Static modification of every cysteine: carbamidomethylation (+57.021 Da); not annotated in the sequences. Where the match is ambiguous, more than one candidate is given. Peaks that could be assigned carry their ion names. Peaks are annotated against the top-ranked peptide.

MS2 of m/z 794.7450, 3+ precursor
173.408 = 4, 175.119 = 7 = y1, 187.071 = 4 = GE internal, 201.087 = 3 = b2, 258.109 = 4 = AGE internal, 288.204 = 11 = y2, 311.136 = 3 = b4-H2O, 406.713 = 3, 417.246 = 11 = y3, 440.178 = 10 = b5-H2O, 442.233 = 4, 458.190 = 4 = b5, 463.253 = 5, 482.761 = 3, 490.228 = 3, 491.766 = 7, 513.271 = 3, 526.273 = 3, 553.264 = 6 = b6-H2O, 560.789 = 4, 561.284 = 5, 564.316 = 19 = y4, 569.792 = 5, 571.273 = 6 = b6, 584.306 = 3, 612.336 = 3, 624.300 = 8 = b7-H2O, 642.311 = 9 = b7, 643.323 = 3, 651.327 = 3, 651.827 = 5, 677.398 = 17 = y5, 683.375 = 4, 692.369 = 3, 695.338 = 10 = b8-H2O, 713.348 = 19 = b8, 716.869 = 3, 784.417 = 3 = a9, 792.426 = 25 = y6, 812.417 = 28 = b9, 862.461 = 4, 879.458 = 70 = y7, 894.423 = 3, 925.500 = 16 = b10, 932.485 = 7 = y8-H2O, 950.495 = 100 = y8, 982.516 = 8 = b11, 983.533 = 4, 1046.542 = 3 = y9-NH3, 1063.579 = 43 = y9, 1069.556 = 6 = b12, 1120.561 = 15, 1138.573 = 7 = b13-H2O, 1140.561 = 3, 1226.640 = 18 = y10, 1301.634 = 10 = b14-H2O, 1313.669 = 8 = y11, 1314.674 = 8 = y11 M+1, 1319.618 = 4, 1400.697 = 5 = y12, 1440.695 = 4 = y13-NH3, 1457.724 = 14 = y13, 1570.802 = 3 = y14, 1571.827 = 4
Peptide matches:
- EAAGELAAVLGSSYLASDLFELR [secure, 99%]
Backbone bonds with an ion: 19 of 22 | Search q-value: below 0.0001 | Species: Ferrimicrobium acidiphilum

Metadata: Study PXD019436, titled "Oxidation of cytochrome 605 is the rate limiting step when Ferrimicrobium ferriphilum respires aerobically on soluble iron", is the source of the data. Taxon: Ferrimicrobium acidiphilum DSM 19497. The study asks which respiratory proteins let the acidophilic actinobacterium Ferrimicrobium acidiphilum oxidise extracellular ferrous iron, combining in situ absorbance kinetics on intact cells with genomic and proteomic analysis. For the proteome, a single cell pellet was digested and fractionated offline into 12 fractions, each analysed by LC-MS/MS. Experimental condition: strain: DSM 19497; material: cells. The proteins underwent trypsin digestion. Mass spectrometer Orbitrap Fusion, fragmentation HCD.